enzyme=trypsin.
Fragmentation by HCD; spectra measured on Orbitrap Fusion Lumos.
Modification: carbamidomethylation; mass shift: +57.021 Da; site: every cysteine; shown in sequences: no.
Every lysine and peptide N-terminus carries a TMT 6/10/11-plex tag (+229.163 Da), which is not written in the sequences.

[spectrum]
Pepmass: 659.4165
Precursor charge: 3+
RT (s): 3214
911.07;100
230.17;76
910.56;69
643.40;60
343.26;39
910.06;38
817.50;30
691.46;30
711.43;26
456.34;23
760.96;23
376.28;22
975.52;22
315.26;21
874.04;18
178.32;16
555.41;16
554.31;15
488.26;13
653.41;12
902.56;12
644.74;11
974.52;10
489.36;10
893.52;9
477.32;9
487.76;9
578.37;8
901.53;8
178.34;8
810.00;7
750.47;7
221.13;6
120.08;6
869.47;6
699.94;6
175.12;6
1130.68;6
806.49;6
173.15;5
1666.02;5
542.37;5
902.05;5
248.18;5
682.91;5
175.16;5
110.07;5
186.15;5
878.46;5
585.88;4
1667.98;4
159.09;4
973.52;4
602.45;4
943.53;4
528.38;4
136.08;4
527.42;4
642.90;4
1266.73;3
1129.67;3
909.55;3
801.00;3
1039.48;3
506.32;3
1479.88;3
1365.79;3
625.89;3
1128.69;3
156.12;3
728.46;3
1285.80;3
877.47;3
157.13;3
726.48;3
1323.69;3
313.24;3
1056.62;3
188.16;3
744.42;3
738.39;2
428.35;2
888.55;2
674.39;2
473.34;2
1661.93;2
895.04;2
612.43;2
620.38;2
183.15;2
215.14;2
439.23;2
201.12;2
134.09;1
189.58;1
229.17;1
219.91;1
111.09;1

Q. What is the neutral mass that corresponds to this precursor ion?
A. Neutral mass = 3 × (m/z − 1.00728) = 1975.228 Da.

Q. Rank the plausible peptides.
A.
- LLVGNKSDLTTK: near certain, 99%

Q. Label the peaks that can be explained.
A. 230.17 intact tag, 315.26 a1, 343.26 b1, 376.28 y1, 428.35 a2, 456.34 b2, 477.32 y2, 527.42 a3, 542.37 b6(2+), 555.41 b3, 578.37 y3, 585.88 b7(2+), 612.43 b4, 625.89 y7(2+), 643.40 b8(2+), 653.41 parent-H2O(3+), 674.39 y8-NH3(2+), 682.91 y8(2+), 691.46 y4, 699.94 b9(2+), 711.43 y9(2+), 726.48 b5, 750.47 b10(2+), 760.96 y10(2+), 801.00 b11(2+), 806.49 y5, 817.50 y11(2+), 893.52 y6, 1285.80 b8

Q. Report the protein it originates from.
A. Ras-related protein Rab-1B (RAB1B, Q9H0U4), residues 117 to 128 (shared; other genes: 1).

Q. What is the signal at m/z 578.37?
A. The ion observed at m/z 578.37 is y3. It represents the last 3 residues (TTK), charge 1+.

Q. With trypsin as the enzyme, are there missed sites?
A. No cut occurred after K6, so the count is 1.

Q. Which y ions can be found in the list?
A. y1, y2, y3, y4, y5, y6, y7, y8, y9, y10 and y11.